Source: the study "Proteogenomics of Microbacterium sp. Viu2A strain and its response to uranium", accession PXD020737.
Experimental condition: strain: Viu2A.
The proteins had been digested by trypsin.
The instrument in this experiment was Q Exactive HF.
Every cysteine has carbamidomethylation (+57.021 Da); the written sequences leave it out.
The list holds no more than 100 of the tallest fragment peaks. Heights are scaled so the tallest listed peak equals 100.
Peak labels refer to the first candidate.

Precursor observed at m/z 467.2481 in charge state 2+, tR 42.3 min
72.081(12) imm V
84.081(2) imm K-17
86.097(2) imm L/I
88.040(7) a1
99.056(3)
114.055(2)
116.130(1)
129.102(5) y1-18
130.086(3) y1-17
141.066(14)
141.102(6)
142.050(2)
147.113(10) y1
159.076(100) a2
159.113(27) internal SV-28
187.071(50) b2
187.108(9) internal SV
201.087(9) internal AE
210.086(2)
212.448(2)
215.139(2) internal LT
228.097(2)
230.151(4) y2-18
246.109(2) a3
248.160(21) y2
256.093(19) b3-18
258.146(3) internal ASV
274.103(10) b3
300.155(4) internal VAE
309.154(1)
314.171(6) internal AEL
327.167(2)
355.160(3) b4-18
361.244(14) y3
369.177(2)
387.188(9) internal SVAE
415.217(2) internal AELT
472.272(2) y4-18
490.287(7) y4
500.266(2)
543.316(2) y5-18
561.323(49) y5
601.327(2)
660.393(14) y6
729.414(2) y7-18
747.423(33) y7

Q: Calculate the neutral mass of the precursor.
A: With 1.00728 as the proton mass, (m/z − 1.00728) × 2 = 932.482 Da.

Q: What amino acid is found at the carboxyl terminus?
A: It is lysine (K).

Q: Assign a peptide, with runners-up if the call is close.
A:
- DASVAELTK (prob. 99%)

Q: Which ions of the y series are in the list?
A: y1, y2, y3, y4, y5, y6 and y7.

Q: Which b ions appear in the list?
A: b2 and b3.

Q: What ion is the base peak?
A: The ion at m/z 159.076 is a2, corresponding to the first 2 residues (DA), charge 1+, minus CO.